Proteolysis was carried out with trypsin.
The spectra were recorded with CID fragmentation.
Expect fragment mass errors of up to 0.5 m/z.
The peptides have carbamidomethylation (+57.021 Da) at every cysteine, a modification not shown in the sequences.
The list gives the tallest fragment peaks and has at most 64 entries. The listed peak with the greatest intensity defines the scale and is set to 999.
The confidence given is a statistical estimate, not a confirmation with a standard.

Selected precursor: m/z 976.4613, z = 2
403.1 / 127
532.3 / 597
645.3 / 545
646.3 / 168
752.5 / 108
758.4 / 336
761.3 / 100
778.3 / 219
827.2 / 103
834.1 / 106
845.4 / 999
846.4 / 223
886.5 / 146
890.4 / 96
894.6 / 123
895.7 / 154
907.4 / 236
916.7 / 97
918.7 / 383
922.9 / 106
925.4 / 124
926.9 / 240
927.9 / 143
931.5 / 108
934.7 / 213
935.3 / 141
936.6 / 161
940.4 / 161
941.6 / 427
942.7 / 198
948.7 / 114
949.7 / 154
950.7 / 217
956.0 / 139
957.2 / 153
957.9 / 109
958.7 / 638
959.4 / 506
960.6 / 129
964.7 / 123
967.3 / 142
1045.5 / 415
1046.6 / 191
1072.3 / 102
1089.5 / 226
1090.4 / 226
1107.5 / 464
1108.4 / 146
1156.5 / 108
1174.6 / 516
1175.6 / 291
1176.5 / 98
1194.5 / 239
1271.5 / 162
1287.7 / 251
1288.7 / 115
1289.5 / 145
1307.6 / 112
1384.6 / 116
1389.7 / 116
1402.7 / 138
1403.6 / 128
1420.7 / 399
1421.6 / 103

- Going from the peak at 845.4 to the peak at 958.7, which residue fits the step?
  A difference of 113.3 is observed; it matches leucine or isoleucine (L/I), residue mass 113.1.

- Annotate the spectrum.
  [(403.1, "y3+"), (532.3, "y4+"), (645.3, "y5+"), (646.3, "y5+ isotope"), (758.4, "y6+"), (761.3, "b6-NH3+"), (778.3, "b6+"), (845.4, "y7+"), (846.4, "y7+ isotope"), (890.4, "b7-NH3+"), (907.4, "b7+"), (958.7, "y8+"), (1045.5, "y9+"), (1046.6, "y9+ isotope"), (1089.5, "b9-H2O+"), (1107.5, "b9+"), (1108.4, "b9+ isotope"), (1174.6, "y10+"), (1175.6, "y10+ isotope"), (1194.5, "b10+"), (1287.7, "y11+"), (1288.7, "y11+ isotope"), (1289.5, "b11-H2O+"), (1307.6, "b11+"), (1402.7, "b12-H2O+"), (1420.7, "b12+"), (1421.6, "b12+ isotope")]

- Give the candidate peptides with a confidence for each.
  DCFNQIESLSLLENNR
Match confidence: 99%

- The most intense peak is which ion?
  At m/z 845.4 the ion is y7+, which denotes the last 7 residues (SLLENNR), charge 1+.

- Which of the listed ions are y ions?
  y3, y4, y5, y6, y7, y8, y9, y10 and y11.